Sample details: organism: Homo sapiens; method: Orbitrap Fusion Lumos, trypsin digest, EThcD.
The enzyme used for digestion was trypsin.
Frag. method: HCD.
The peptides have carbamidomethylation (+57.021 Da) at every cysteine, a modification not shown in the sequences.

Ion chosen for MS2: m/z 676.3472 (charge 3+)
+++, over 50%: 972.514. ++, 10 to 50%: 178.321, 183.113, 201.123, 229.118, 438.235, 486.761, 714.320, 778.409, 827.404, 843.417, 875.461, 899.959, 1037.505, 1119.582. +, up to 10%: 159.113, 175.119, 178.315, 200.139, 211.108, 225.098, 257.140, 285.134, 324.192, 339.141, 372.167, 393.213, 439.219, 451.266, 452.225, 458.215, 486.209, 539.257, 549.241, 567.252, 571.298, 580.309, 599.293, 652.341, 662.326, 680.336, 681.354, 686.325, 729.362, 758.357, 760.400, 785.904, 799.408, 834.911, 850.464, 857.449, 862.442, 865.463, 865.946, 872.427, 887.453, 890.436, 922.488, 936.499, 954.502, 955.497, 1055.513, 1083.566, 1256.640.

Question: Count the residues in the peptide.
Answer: 17 residues in total.

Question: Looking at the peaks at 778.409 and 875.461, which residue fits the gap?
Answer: A gap of 97.052 fits proline (P), residue mass 97.053.

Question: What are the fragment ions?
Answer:
- y1 +R, 175.119
- y3 +YL, 451.266
- y4 +E, 580.309
- y5 +T, 681.354
- y6 +P, 778.409
- y7 +P, 875.461
- y7^2+, 438.235
- y8 +P, 972.514
- y8^2+, 486.761
- y9 +F, 1119.582
- y10 +H, 1256.640
- y12^2+ +NS, 729.362
- y13^2+ +L, 785.904
- y14^2+ +D, 843.417
- y15^2+ +L, 899.959
- b2 +EV, 229.118
- b9, 1055.513
- y6-18, 760.400
- y7-18, 857.449
- y8-18, 954.502
- y14-17^2+, 834.911
- b2-18, 211.108
- b3-18, 324.192
- b4-18, 439.219
- b8-18, 890.436
- b9-18, 1037.505
- a2, 201.123
- internal SH, 225.098
- internal HF-28, 257.140
- internal HF, 285.134
- internal NSH, 339.141
- internal SHF, 372.167
- internal PPPT, 393.213
- internal LNSH, 452.225
- internal NSHF, 486.209
- y8-18 M+1, 955.497

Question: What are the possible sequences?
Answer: EVLDLNSHFPPPTEYLR (confidence 99%)

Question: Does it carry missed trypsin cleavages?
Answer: No.

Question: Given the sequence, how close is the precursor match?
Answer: Calc. m/z 676.3459, error +1.9 ppm.